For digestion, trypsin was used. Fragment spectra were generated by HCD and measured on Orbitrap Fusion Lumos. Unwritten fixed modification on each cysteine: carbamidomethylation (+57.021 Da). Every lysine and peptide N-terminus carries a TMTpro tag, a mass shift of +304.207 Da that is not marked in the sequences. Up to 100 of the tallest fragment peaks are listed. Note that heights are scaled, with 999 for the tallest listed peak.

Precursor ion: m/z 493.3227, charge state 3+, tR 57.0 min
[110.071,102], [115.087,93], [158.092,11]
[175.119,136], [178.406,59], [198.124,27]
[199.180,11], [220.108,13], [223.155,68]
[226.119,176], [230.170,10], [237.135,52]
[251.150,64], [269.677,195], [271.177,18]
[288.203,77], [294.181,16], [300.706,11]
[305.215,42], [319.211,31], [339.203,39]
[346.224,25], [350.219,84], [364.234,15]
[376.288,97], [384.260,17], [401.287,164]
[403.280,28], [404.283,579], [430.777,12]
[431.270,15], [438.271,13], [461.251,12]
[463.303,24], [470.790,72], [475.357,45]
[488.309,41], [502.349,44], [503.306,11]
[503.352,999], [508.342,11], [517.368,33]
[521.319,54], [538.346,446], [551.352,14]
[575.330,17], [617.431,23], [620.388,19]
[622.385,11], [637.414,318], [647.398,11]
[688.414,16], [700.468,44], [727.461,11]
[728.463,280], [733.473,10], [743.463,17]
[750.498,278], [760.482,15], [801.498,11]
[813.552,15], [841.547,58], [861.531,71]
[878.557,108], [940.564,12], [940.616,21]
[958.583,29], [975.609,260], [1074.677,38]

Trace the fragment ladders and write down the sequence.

The precursor is at m/z 493.3227, its charge is 3+, and its neutral mass is 1476.946 Da.

Series: y; read from: C-terminus; start: water plus a proton (19.018):
y1 175.119: +156.101 = R
y2 288.203: +113.084 = L/I
y3 401.287: +113.084 = L/I
y4 538.346: +137.059 = H
y5 637.414: +99.068 = V
y6 750.498: +113.084 = L/I
y7 878.557: +128.059 = Q
y8 975.609: +97.052 = P
y9 1074.677: +99.068 = V
Step from the last y ion to MH+: 403.28 = V with the terminal +304.21

b-ion ladder, read starting at the N-terminus, from a single proton (1.007):
b1 404.283: +403.276 = V with the terminal +304.21
b2 503.352: +99.069 = V
b4 728.463: +225.111 = a mass that would fit P + Q
b5 841.547: +113.084 = L/I
b6 940.616: +99.069 = V

The spectrum is assigned to VVPQLVHILR, calculated mass 1476.947 Da. The steps do not tell L from I, so the letters chosen there are not shown by the ladders.

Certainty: 99%
Ion assignments: 110.07 imm H, 158.09 y1-NH3, 175.12 y1, 198.12 internal PQ-CO, 223.16 internal HI-CO, 226.12 internal PQ, 237.14 internal VH, 251.15 internal HI, 269.68 y4^2+, 271.18 y2-NH3, 288.20 y2, 305.22 whole tag, 319.21 y5^2+, 339.20 internal PQL, 350.22 internal LVH, 364.23 internal HIL, 376.29 a1, 384.26 y3-NH3, 401.29 y3, 404.28 b1, 431.27 y7-NH3^2+, 438.27 internal VPQL, 463.30 internal LVHI, 475.36 a2, 488.31 y8^2+, 503.35 b2, 521.32 y4-NH3, 538.35 y4, 575.33 internal PQLVH, 620.39 y5-NH3, 637.41 y5, 688.41 internal PQLVHI, 700.47 a4, 728.46 b4, 733.47 y6-NH3, 750.50 y6, 813.55 a5, 841.55 b5, 861.53 y7-NH3, 878.56 y7, 940.62 b6, 958.58 y8-NH3, 975.61 y8, 1074.68 y9